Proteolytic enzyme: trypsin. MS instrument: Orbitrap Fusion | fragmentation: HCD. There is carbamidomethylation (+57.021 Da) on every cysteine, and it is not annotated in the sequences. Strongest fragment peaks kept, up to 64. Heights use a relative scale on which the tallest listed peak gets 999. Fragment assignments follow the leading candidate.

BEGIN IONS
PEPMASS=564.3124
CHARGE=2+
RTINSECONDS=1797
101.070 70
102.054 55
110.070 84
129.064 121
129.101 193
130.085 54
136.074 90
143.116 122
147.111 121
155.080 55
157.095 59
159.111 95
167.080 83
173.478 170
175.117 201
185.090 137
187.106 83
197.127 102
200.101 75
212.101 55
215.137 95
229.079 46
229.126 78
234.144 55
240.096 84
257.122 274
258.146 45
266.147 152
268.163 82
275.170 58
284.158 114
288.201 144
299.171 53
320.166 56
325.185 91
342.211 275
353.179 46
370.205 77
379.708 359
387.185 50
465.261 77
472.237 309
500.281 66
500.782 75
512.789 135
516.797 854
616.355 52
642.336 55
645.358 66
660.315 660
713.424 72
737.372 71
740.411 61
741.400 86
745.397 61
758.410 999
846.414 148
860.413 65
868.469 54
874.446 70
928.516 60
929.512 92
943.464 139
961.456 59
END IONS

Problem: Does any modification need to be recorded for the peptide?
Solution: Yes, report oxidation on P6.

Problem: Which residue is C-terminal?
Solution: R, that is, arginine.

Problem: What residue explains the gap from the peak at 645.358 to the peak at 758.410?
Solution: The observed gap, 113.052, agrees with the residue mass of proline (P) with oxidation, 113.048.

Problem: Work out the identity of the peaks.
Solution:
101.070	a2
129.064	b2
175.117	y1
200.101	b3
229.126	a4
257.122	b4
284.158	int(GLP[Oxidation])
342.211	a5
370.205	b5
379.708	y7++
500.281	y10++
500.782	y10++ 13C
645.358	y6
758.410	y7
928.516	y9

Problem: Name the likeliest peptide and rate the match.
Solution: GAAGLP[Oxidation]GLKGDR
Probability: 90%

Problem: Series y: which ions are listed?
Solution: y1, y6, y7, y9 and y10.

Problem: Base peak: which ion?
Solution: At m/z 758.410 the ion is y7, which denotes the last 7 residues (PGLKGDR), charge 1+.